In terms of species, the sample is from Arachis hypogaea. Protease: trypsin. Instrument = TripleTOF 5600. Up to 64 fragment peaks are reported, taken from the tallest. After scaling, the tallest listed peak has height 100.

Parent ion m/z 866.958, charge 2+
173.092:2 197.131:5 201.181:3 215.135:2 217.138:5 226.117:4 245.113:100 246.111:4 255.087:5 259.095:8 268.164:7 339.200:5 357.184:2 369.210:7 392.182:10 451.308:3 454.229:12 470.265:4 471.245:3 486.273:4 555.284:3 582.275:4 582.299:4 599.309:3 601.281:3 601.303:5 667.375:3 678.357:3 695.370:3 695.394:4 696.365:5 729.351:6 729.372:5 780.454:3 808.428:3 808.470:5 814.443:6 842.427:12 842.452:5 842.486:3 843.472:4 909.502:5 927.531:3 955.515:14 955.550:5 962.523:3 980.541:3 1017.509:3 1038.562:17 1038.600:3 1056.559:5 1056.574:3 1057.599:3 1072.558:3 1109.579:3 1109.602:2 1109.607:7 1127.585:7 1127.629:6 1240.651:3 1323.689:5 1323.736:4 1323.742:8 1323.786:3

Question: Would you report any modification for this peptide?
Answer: No modifications to list.

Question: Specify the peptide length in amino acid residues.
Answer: A total of 15 residues.

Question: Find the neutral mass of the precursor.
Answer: 1731.901 Da, found by subtracting 1.00728 from the m/z and multiplying the difference by 2.

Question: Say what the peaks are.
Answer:
245.11  y2
392.18  y3
486.27  b4
601.30  b5
729.35  b6
842.45  b7
955.52  b8
1056.57  b9
1127.63  b10
1038.56  b9-H2O
1109.60  b10-H2O
1323.74  b12-H2O
814.44  a7
927.53  a8
173.09  internal TA
454.23  internal PQLD
470.27  internal LDQL
695.37  internal PQLDQL

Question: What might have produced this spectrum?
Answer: FPQLDQLITALTFPE
Probability: 0.99
Lower-ranked matches: -

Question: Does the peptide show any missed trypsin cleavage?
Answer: Zero missed sites.

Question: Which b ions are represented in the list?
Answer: b4, b5, b6, b7, b8, b9 and b10.